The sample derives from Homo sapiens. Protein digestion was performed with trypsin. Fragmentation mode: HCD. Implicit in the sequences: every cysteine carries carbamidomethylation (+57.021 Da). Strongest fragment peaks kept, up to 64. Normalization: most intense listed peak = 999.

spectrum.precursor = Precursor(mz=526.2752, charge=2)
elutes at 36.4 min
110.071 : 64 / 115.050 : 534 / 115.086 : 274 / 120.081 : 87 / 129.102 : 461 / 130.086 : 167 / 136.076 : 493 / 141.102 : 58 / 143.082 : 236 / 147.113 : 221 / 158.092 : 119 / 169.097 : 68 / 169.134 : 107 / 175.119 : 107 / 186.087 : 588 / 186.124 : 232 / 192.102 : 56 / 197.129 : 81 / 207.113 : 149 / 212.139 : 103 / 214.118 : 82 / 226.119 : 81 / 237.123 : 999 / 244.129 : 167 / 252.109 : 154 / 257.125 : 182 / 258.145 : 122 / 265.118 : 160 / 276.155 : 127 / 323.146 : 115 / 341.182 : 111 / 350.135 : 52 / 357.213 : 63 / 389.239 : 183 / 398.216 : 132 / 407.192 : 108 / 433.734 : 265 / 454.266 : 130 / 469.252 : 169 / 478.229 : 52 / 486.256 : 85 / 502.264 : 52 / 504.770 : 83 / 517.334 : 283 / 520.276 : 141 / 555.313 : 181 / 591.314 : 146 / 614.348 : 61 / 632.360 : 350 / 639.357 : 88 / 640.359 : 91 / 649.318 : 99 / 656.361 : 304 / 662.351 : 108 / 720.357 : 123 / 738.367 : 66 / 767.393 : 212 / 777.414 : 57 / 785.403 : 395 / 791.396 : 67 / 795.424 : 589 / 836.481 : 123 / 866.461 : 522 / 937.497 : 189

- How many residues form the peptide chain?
  Residues: 9.

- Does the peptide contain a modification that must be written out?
  Yes, it bears carbamylation on the N-terminus.

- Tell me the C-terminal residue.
  K = lysine.

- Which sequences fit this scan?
  (carb)-AAAYDKLEK (confidence 99%)

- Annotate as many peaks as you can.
  795.424 -> y6, 186.087 -> b2, 115.050 -> b1, 866.461 -> y7, 136.076 -> imm(Y), 129.102 -> y1-H2O, 632.360 -> y5, 517.334 -> y4, 115.086 -> int. AA-CO, 433.734 -> y7^2+, 143.082 -> int. AA, 147.113 -> y1, 937.497 -> y8, 389.239 -> y3, 257.125 -> b3, 469.252 -> y8^2+, 244.129 -> int. DK, 130.086 -> y1-NH3, 520.276 -> int. YDKL, 398.216 -> y6^2+, 276.155 -> y2, 258.145 -> y2-H2O, 158.092 -> a2, 407.192 -> int. YDK, 486.256 -> int. DKLE, 357.213 -> int. DKL, 614.348 -> y5-H2O, 777.414 -> y6-H2O, 350.135 -> int. AYD, 478.229 -> int. AYDK

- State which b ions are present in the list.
  b1, b2 and b3.

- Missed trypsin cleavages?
  Missed sites: 1, after K6.